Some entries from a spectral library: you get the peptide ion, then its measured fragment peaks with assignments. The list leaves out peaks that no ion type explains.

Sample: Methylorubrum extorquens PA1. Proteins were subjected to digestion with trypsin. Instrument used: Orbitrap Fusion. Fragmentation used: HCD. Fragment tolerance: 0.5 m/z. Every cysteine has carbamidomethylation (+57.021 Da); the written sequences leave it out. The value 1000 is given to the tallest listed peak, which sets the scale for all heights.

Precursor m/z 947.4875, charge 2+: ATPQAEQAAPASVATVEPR
272.15 [333] "y2"
401.23 [130] "y3"
469.35 [51] "b5"
500.22 [62] "y4"
580.25 [118] "b6-H2O"
601.37 [103] "y5"
672.49 [97] "y6"
771.52 [51] "y7"
779.50 [74] "b8-H2O"
780.46 [79] "b8-NH3"
850.37 [86] "b9-H2O"
858.62 [70] "y8"
859.46 [48] "y8 iso1"
861.62 [696] "y17++"
868.47 [78] "b9"
929.60 [56] "y9"
1026.62 [1000] "y10"
1027.57 [214] "y10 iso1"
1097.65 [389] "y11"
1098.64 [135] "y11 iso1"
1168.68 [234] "y12"
1169.85 [95] "y12 iso1"
1296.72 [205] "y13"
1425.88 [55] "y14"
1496.78 [91] "y15"
Estimated probability: 99%